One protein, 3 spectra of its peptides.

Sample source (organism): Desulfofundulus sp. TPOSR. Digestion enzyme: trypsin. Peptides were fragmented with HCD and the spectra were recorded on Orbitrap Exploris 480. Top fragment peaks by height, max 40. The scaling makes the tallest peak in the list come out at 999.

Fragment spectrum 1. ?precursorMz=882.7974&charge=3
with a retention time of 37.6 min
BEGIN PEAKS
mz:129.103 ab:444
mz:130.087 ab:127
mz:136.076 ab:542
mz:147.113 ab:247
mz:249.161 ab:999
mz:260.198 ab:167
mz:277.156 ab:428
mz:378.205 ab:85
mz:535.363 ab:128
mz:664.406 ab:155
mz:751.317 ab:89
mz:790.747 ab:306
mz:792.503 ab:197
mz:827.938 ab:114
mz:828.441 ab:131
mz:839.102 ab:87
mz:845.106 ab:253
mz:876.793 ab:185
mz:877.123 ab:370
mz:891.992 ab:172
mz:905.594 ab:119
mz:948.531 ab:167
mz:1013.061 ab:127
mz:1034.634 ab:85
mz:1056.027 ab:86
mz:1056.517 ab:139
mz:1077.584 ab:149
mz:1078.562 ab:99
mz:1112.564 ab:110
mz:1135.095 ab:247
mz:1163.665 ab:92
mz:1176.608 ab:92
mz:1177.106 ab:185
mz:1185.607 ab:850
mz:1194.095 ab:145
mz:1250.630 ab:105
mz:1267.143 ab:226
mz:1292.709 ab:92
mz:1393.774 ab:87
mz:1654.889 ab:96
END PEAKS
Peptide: IYTDEELKNFTEEELKEFKIK (secure, 99%)
Fragment assignments:
129.103	y1-H2O
130.087	y1-NH3
136.076	imm(Y)
147.113	y1
249.161	a2
260.198	y2
277.156	b2
378.205	b3
535.363	y4
664.406	y5
751.317	b6
790.747	y19 3+
792.503	y6
827.938	y13 2+
828.441	y13 2+ iso1
845.106	y20 3+
876.793	p-H2O 3+
877.123	p-NH3 3+
891.992	y14 2+
905.594	y7
948.531	y15 2+
1013.061	y16 2+
1034.634	y8
1056.517	b17 2+
1077.584	y17 2+
1135.095	y18 2+
1163.665	y9
1176.608	y19-H2O 2+
1177.106	y19-NH3 2+
1185.607	y19 2+
1194.095	b19 2+
1250.630	b20 2+
1267.143	y20 2+
1292.709	y10
1393.774	y11
1654.889	y13

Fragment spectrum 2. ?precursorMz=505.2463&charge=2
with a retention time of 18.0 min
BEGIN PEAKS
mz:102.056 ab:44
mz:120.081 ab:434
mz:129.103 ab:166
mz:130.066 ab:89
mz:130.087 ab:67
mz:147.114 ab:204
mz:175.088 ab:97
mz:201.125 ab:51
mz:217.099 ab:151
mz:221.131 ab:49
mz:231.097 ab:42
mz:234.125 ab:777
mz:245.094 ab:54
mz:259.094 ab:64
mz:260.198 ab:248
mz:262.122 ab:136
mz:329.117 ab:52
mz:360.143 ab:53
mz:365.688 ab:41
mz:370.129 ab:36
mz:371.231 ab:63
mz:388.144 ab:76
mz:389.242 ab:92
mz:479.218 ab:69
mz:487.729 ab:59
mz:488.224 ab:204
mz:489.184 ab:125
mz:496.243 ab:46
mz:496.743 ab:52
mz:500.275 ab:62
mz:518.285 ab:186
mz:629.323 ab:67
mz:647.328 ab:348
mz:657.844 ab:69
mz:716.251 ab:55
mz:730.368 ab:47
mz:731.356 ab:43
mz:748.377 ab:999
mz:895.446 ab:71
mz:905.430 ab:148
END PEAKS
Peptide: NFTEEELK (secure, 99%)
Fragment assignments:
102.056	imm(E)
120.081	imm(F)
129.103	y1-H2O
130.087	y1-NH3
147.114	y1
231.097	int(TE)
234.125	a2
245.094	b2-NH3
259.094	int(EE)
260.198	y2
262.122	b2
360.143	int(TEE)
365.688	y6-H2O 2+
371.231	y3-H2O
389.242	y3
489.184	int(TEEE)
496.243	p-H2O 2+
496.743	p-H2O 2+ iso1
500.275	y4-H2O
518.285	y4
629.323	y5-H2O
647.328	y5
730.368	y6-H2O
731.356	y6-NH3
748.377	y6
895.446	y7

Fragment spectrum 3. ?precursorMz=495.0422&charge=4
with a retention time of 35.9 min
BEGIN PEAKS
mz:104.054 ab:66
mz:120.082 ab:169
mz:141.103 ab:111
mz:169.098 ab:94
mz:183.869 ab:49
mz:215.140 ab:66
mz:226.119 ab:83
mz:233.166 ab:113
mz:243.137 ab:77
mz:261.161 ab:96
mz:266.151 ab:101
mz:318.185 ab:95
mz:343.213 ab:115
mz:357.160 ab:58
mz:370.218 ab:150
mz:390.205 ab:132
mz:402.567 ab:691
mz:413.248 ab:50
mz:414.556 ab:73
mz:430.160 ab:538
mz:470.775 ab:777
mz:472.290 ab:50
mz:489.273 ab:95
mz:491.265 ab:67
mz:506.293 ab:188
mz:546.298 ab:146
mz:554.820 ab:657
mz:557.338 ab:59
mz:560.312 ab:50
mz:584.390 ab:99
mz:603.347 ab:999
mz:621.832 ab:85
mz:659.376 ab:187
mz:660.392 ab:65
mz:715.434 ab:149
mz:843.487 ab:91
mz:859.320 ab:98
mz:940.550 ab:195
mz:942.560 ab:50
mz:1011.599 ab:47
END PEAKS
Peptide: FLEVIGLPPAPQMIKAPR (secure, 99%)
Fragment assignments:
104.054	imm(M)
120.082	imm(F)
141.103	int(PA-CO)
169.098	int(PA)
215.140	int(LE-CO)
226.119	int(PQ)
233.166	a2
243.137	int(LE)
261.161	b2
266.151	int(PPA)
343.213	y3
357.160	int(PQM)
370.218	y10 3+
390.205	b3
402.567	y11 3+
470.775	y8 2+
489.273	b4
491.265	int(PPAPQ)
506.293	y9 2+
554.820	y10 2+
584.390	y5
603.347	y11 2+
659.376	b6
715.434	y6
843.487	y7
940.550	y8

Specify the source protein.
Dissimilatory sulfite reductase alpha subunit (SAMN02745219_00872, A0A1M6D9M2, Desulfofundulus thermosubterraneus).

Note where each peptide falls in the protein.
IYTDEELKNFTEEELKEFKIK (18-38), NFTEEELK (26-33), FLEVIGLPPAPQMIKAPR (425-442).

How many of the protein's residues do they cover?
39 out of 471 residues (8%).